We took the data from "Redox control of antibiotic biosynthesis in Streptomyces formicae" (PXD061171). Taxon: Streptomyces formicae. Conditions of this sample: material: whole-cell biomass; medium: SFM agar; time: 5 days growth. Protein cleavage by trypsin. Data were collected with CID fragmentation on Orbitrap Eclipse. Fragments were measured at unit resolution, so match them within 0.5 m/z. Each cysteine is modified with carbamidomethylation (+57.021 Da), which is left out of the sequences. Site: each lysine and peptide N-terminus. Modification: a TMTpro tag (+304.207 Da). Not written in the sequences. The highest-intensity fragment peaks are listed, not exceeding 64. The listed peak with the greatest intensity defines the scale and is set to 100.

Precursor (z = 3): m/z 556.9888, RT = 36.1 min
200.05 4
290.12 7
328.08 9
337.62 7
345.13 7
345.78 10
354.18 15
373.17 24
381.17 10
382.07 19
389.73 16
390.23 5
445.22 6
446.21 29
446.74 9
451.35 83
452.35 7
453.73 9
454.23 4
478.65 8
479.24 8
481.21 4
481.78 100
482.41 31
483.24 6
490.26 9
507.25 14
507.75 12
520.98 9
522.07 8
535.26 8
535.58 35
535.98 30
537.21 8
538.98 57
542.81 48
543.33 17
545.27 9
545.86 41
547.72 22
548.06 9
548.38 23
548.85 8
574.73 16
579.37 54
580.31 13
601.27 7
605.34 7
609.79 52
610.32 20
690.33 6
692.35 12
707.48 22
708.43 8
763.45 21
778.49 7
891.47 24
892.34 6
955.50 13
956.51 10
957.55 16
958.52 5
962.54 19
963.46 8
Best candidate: TQASAQAQQK
Confidence: 99%
Modifications: only the fixed ones
Monoisotopic mass: 1667.9452 Da
Error: -0.4 ppm
Share of listed intensity explained: 48%
Bond coverage: 7 of 9
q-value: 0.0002
Order not shown by the fragments: T1-A3
Labelled peaks:
- 481.78: b(7) 2+
- 451.35: y(1)
- 579.37: y(2)
- 609.79: b(9) 2+
- 545.86: b(8) 2+
- 446.21: b(6) 2+
- 891.47: b(6)
- 707.48: y(3)
- 763.45: b(5)
- 962.54: b(7)
- 389.73: y(4) 2+
- 580.31: y(2) isotope
- 692.35: b(4)
- 453.73: y(5) 2+
- 963.46: b(7) isotope
- 708.43: y(3) isotope
- 290.12: y(2) 2+
- 605.34: b(3)
- 452.35: y(1) isotope
- 778.49: y(4)
- 690.33: y(3)-NH3
- 892.34: b(6) isotope